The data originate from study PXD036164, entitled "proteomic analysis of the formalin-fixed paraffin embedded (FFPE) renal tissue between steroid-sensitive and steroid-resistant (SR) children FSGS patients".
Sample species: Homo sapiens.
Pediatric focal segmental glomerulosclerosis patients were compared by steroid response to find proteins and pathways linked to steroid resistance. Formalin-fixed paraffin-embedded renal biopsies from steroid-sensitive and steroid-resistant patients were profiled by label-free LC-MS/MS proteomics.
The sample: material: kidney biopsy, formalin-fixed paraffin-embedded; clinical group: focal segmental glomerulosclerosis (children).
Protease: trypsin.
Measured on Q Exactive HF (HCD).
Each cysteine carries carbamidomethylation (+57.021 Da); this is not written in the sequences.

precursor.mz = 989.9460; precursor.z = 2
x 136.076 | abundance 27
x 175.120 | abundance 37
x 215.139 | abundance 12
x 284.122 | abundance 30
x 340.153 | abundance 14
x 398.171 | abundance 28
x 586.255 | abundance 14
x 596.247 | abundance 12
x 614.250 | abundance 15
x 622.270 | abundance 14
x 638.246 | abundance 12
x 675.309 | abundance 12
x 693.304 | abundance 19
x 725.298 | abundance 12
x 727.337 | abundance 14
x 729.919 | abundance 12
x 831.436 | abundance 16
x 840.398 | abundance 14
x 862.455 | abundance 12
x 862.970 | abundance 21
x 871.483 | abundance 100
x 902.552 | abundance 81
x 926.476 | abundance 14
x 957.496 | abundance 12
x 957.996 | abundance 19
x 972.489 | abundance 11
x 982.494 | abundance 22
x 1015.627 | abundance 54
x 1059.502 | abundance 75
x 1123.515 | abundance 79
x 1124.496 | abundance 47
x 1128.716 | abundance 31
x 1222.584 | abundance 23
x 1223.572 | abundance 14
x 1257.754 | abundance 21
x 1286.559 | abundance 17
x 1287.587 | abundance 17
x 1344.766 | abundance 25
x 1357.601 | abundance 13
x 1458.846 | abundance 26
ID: EIDYTAYPWFAGNM[+15.9949]ER
ID confidence: 0.90
Mods: oxidation on M14; Calculated monoisotopic mass: 1977.8567 Da; Error: +10.5 ppm; Backbone bonds with an ion: 6 of 15; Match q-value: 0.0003; From protein: Guanine nucleotide exchange factor VAV2 (VAV2, P52735); Taxon: Homo sapiens; Observed mass: 1977.877 Da; Stretches of unproven order: E1-T5, P8-F10, G12-E15
Ion assignments: immonium Y at 136.076, y1 at 175.120, a2 at 215.139, b3-H2O at 340.153, b5 at 622.270, b6-H2O at 675.309, b6 at 693.304, y9-CH4SO at 1059.502, y9 at 1123.515, b10 at 1286.559, b11 at 1357.601